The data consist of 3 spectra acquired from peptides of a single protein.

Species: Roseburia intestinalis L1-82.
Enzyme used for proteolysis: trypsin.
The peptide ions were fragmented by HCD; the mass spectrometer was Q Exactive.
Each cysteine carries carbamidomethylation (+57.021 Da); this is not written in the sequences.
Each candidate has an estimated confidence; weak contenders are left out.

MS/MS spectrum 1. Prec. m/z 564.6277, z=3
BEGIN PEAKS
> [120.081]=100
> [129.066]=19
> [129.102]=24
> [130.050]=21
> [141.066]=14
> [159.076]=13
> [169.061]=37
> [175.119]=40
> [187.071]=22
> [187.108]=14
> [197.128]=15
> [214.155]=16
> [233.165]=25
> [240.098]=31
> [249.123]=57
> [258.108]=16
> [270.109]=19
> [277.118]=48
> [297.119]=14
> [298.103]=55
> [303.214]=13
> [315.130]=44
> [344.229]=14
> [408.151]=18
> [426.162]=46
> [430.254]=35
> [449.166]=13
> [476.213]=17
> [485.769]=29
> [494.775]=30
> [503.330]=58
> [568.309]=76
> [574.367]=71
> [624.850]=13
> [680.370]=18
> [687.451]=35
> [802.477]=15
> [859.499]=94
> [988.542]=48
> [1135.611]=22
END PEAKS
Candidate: EGEQIFEGDLASLKR (secure, 99%)
Annotation:
| m/z | ion |
|---|---|
| 120.081 | immonium F |
| 159.076 | a2 |
| 169.061 | b2-18 |
| 175.119 | y1 |
| 187.071 | b2 |
| 240.098 | internal EQ-18 |
| 249.123 | internal FE-28 |
| 258.108 | internal EQ |
| 277.118 | internal FE |
| 297.119 | internal GEQ-18 |
| 298.103 | b3-18 |
| 303.214 | y2 |
| 315.130 | internal GEQ |
| 344.229 | y6^2+ |
| 426.162 | b4-18 |
| 430.254 | y8^2+ |
| 449.166 | internal FEGD |
| 485.769 | y9-18^2+ |
| 494.775 | y9^2+ |
| 503.330 | y4 |
| 568.309 | y10^2+ |
| 574.367 | y5 |
| 624.850 | y11^2+ |
| 680.370 | y12-17^2+ |
| 687.451 | y6 |
| 802.477 | y7 |
| 859.499 | y8 |
| 988.542 | y9 |
| 1135.611 | y10 |

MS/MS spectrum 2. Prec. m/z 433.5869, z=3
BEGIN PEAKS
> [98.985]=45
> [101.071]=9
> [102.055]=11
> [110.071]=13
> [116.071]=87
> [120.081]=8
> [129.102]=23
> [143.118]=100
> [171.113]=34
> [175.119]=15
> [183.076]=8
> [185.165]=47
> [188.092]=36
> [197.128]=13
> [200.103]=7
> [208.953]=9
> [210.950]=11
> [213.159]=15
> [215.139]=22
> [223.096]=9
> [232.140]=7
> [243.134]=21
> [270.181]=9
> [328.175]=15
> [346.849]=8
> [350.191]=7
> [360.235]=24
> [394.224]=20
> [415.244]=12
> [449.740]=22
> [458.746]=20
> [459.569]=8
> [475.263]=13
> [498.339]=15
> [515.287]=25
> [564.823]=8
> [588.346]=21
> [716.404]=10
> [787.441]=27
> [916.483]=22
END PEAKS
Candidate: GLVIEAQLDKGR (secure, 99%)
Annotation:
| m/z | ion |
|---|---|
| 101.071 | immonium Q |
| 102.055 | immonium E |
| 143.118 | a2 |
| 171.113 | b2 |
| 175.119 | y1 |
| 185.165 | internal LV-28 |
| 200.103 | internal AQ |
| 213.159 | internal LV |
| 215.139 | internal IE-28 |
| 232.140 | y2 |
| 243.134 | internal IE |
| 270.181 | b3 |
| 350.191 | y6-17^2+ |
| 360.235 | y3 |
| 394.224 | y7^2+ |
| 449.740 | y8-18^2+ |
| 458.746 | y8^2+ |
| 475.263 | y4 |
| 515.287 | y9^2+ |
| 564.823 | y10^2+ |
| 588.346 | y5 |
| 716.404 | y6 |
| 787.441 | y7 |
| 916.483 | y8 |

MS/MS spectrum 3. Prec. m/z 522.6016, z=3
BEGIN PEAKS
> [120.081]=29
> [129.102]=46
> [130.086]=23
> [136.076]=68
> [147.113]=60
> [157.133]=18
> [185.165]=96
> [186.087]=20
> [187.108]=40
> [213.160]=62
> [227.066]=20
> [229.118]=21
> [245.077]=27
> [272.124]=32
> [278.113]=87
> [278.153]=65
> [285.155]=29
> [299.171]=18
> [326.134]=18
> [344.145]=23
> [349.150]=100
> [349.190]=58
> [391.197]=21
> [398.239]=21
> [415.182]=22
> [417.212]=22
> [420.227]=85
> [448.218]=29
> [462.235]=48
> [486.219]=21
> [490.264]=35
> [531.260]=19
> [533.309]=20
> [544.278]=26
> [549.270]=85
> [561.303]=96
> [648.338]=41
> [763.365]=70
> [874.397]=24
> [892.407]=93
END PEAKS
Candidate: VIYNAIEDVEAAMK (secure, 99%)
Annotation:
| m/z | ion |
|---|---|
| 129.102 | y1-18 |
| 130.086 | y1-17 |
| 136.076 | immonium Y |
| 147.113 | y1 |
| 185.165 | a2 |
| 186.087 | internal NA |
| 213.160 | b2 |
| 227.066 | internal ED-18 |
| 229.118 | internal VE |
| 245.077 | internal ED |
| 272.124 | internal EAA |
| 278.113 | internal YN |
| 278.153 | y2 |
| 299.171 | internal NAI |
| 326.134 | internal EDV-18 |
| 344.145 | internal EDV |
| 349.150 | internal YNA |
| 349.190 | y3 |
| 391.197 | internal IYN |
| 415.182 | internal DVEA |
| 420.227 | y4 |
| 462.235 | internal IYNA |
| 490.264 | b4 |
| 531.260 | y5-18 |
| 533.309 | a5 |
| 544.278 | b5-17 |
| 549.270 | y5 |
| 561.303 | b5 |
| 648.338 | y6 |
| 763.365 | y7 |
| 874.397 | y8-18 |
| 892.407 | y8 |

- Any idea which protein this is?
  Translation initiation factor IF-2 (infB, C7GDK7).

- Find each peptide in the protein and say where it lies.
  GLVIEAQLDKGR (665-676), VIYNAIEDVEAAMK (869-882), EGEQIFEGDLASLKR (932-946).

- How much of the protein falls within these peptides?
  Out of 986 residues, 41; that is 4%.